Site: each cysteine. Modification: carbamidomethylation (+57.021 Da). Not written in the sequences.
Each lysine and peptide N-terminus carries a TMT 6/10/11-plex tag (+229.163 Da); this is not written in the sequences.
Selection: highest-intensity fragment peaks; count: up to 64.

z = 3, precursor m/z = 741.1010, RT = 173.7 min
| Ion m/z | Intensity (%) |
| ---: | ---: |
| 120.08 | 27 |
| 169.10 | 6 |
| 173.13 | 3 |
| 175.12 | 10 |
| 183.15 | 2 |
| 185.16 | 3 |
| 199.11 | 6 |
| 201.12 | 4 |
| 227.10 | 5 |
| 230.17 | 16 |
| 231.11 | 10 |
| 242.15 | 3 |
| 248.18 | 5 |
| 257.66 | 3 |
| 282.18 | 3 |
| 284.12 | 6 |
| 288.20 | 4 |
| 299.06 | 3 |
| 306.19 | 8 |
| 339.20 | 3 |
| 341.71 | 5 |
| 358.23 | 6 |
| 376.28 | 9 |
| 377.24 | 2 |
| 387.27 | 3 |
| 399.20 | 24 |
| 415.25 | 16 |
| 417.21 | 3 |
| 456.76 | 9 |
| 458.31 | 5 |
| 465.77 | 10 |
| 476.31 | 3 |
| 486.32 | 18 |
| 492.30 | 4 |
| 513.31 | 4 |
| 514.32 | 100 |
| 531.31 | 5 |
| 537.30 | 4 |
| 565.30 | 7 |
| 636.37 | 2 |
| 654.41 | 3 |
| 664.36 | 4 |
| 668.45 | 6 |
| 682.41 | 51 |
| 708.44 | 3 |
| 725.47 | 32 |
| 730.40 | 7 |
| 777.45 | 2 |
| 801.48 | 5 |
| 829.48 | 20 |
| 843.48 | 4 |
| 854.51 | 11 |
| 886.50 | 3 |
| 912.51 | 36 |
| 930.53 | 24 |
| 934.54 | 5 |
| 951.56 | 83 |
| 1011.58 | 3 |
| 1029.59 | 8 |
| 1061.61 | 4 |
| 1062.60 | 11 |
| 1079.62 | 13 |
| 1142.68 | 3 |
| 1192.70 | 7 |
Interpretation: QGVPAFTVLQPEGPLAVLR
Reliability: high, 99%
Formula: C100[13C]4H170N25[15N]O27
Monoisotopic mass: 2220.2833 Da
Share of listed intensity explained: 82%
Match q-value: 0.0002
Neutral mass: 2220.281 Da
Order not shown by the fragments: P4-A5, P14-L15
Fragment assignments: {"175.12": "y1", "288.20": "y2", "387.27": "y3", "458.31": "y4", "668.45": "y6", "725.47": "y7", "854.51": "y8", "951.56": "y9", "1079.62": "y10", "1192.70": "y11", "358.23": "b1", "415.25": "b2", "514.32": "b3", "682.41": "b5", "829.48": "b6", "930.53": "b7", "1029.59": "b8", "1142.68": "b9", "708.44": "y7-NH3", "934.54": "y9-NH3", "1061.61": "y10-H2O", "1062.60": "y10-NH3", "531.31": "y10-H2O(2+)", "912.51": "b7-H2O", "1011.58": "b8-H2O", "486.32": "a3", "654.41": "a5", "801.48": "a6", "169.10": "internal PA", "173.13": "internal TV-CO", "199.11": "internal PE-CO", "201.12": "internal TV", "227.10": "internal PE", "242.15": "internal LQ", "282.18": "internal PLA", "284.12": "internal PEG", "339.20": "internal LQP", "417.21": "internal PAFT", "565.30": "internal PEGPLA", "120.08": "immonium F", "230.17": "cleaved tag"}

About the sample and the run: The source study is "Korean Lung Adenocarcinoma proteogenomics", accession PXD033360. The biological source of the sample is Homo sapiens. Sample conditions: material: lung tissue; clinical group: never-smoker lung adenocarcinoma without EGFR or ALK alteration; extract: tryptic peptides, high-pH reversed-phase fraction, global proteome; fraction: 16. The proteins had been digested by trypsin. Fragmentation was carried out by HCD, with Q Exactive as the instrument.